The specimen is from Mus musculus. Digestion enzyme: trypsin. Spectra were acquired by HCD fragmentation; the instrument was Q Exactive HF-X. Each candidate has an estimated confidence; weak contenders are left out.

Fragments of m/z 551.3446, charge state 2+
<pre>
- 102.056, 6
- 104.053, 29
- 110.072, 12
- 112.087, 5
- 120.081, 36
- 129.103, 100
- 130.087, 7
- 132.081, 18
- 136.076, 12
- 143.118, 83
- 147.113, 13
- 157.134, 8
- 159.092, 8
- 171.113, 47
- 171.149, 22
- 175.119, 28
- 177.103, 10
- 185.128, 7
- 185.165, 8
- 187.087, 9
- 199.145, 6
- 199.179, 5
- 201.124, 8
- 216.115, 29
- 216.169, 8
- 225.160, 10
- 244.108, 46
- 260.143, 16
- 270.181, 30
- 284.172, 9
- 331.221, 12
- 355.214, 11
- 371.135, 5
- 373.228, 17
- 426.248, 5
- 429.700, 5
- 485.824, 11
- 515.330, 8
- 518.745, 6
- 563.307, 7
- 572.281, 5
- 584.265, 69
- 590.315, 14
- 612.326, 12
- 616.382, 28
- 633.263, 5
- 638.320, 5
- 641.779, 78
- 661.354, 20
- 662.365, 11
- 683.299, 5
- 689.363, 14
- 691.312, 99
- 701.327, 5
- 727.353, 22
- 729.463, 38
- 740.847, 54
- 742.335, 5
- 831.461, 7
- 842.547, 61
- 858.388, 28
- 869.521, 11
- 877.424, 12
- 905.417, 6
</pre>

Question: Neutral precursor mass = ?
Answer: 1100.675 Da [(m/z − 1.00728) × 2].

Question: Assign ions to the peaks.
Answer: {"175.119": "y(1) +R", "515.330": "y(4) +VQL", "616.382": "y(5) +T", "729.463": "y(6) +L", "842.547": "y(7) +L", "485.824": "y(8)^2 +K", "260.143": "b(2) +MK", "373.228": "b(3) +L", "355.214": "b(3)-H2O", "104.053": "immonium M", "112.087": "immonium R-NH3"}

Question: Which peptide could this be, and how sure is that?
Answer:
1. MKLLTVQLR | 99%
Probably co-isolated: GWMDWAAHK (2+, m/z 551.25): y(1) 147.113, b(2) 244.108, y(2) 284.172, y(4) 426.248, y(5) 612.326, y(6) 727.353, y(7) 858.388